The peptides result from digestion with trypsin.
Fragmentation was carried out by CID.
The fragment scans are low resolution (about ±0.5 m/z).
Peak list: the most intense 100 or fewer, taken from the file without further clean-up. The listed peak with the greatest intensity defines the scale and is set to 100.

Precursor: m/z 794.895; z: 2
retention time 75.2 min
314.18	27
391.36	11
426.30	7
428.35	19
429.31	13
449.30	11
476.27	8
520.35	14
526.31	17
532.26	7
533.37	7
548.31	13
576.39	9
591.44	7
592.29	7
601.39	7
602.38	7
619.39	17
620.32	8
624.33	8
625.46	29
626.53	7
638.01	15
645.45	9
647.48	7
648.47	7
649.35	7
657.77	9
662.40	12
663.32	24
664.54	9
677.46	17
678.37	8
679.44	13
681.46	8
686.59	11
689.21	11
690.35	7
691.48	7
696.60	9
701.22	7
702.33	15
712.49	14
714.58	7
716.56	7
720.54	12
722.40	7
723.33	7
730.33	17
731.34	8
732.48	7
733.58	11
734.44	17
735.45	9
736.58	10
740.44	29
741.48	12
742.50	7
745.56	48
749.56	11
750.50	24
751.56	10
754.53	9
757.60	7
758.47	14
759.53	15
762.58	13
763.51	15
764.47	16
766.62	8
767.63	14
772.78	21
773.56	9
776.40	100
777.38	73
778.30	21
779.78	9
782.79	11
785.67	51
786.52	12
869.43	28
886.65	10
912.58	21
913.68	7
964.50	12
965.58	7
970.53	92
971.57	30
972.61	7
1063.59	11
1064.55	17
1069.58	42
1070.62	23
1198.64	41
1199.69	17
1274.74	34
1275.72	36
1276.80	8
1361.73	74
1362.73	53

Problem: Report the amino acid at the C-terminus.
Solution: Arginine, R.

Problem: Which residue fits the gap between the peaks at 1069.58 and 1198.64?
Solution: The gap amounts to 129.06; the matching residue is glutamate (E) at residue mass 129.04.

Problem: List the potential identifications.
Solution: VKYEVTEDVYTSR (firm)

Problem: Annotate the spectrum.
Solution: 970.53 y8; 1361.73 y11; 1362.73 y11 13C; 785.67 prec-18^2; 745.56 y12^2; 1069.58 y9; 1198.64 y10; 971.57 y8 13C; 740.44 y6; 625.46 y5; 869.43 y7; 1070.62 y9 13C; 1199.69 y10 13C; 526.31 y4; 619.39 b5; 520.35 b4; 964.50 b8; 720.54 b6; 741.48 y6 13C; 391.36 b3; 1063.59 b9; 620.32 b5 13C; 681.46 y11^2; 602.38 b5-17; 426.30 y7-18^2; 723.33 y6-17; 626.53 y5 13C; 591.44 a5; 722.40 y6-18; 601.39 b5-18; 965.58 b8 13C

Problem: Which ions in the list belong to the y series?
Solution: y4, y5, y6, y7, y8, y9, y10, y11 and y12.

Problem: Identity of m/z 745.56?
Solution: The peak at m/z 745.56 is the ion y12^2, which here means the last 12 residues (KYEVTEDVYTSR), charge 2+.